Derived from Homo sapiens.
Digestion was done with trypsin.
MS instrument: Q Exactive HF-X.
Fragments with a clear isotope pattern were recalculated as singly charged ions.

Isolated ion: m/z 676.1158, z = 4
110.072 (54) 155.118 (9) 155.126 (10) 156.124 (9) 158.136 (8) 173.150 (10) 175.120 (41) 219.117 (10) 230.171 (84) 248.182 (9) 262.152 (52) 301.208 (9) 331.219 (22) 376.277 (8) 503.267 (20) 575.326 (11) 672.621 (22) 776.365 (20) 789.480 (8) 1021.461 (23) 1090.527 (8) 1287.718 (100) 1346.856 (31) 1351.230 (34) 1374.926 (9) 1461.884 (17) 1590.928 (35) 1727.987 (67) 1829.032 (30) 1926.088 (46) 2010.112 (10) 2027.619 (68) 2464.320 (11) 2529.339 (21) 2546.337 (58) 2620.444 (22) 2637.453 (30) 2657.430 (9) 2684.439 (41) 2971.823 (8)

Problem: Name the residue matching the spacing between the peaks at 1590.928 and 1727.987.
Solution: The gap is 137.059, which matches histidine (H), residue mass 137.059.

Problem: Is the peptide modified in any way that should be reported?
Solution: Yes, report a TMT 6/10/11-plex tag on the N-terminus, deamidation on N3, a TMT 6/10/11-plex tag on K14 and a TMT 6/10/11-plex tag on K16.

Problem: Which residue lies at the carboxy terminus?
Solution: That is arginine (R).

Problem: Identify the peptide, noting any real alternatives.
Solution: (+229.16)-ASN(+0.98)GDTPTHEDLTK(+229.16)NK(+229.16)ER - 98%

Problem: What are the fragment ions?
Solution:
110.072,Imm-H
175.120,y1
230.171,cleaved tag
301.208,b1
503.267,b3
776.365,b6
1346.856,y7
1351.230,precursor++
1461.884,y8
1590.928,y9
1727.987,y10
1829.032,y11
1926.088,y12
2010.112,y13-NH3

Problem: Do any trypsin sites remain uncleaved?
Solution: Cleavage did not occur after K14 and K16; the total is 2.

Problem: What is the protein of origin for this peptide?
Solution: Protein 4.1 (EPB41, P11171), residues 55 to 72.

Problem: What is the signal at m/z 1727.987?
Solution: You are looking at y10 at m/z 1727.987, which corresponds to the last 10 residues (HEDLTKNKER), charge 1+.